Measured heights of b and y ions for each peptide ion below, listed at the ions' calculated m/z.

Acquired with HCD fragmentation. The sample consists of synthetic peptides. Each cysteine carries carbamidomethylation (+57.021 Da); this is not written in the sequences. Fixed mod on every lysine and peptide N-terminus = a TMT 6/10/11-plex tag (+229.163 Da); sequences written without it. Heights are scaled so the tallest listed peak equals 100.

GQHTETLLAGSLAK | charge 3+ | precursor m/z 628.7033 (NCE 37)
{276.658, 10} [b3^2]  {327.182, 23} [b4^2]  {376.276, 37} [y1]  {391.703, 43} [b5^2]  {415.250, 8} [b2]
{442.227, 100} [b6^2]  {447.313, 60} [y2]  {498.769, 37} [b7^2]  {552.309, 20} [b3]  {555.311, 15} [b8^2]
{560.397, 18} [y3]  {590.830, 5} [b9^2]  {619.341, 3} [b10^2]  {647.429, 20} [y4]  {653.357, 5} [b4]
{704.450, 58} [y5]  {775.488, 48} [y6]  {782.399, 7} [b5]  {883.447, 8} [b6]  {888.572, 15} [y7]
{996.531, 7} [b7]  {1001.656, 2} [y8]  {1109.615, 2} [b8]

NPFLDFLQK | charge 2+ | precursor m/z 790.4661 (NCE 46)
{344.213, 100} [b1]  {376.276, 35} [y1]  {441.266, 20} [b2]  {504.334, 25} [y2]  {588.334, 20} [b3]
{617.418, 12} [y3]  {701.418, 6} [b4]  {764.487, 12} [y4]  {816.445, 28} [b5]  {879.514, 6} [y5]
{963.514, 4} [b6]  {992.598, 2} [y6]  {1236.719, 2} [y8]

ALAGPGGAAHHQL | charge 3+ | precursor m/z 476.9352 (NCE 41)
{132.102, 2} [y1]  {260.160, 4} [y2]  {301.207, 41} [b1]  {367.191, 2} [y7^2]  {397.219, 21} [y3]
{414.291, 64} [b2]  {444.228, 2} [y9^2]  {485.328, 53} [b3]  {534.278, 5} [y4]  {542.350, 100} [b4]
{605.315, 2} [y5]  {676.353, 1} [y6]  {696.424, 3} [b6]  {733.374, 3} [y7]  {753.446, 5} [b7]
{790.395, 8} [y8]  {824.483, 3} [b8]  {895.520, 3} [b9]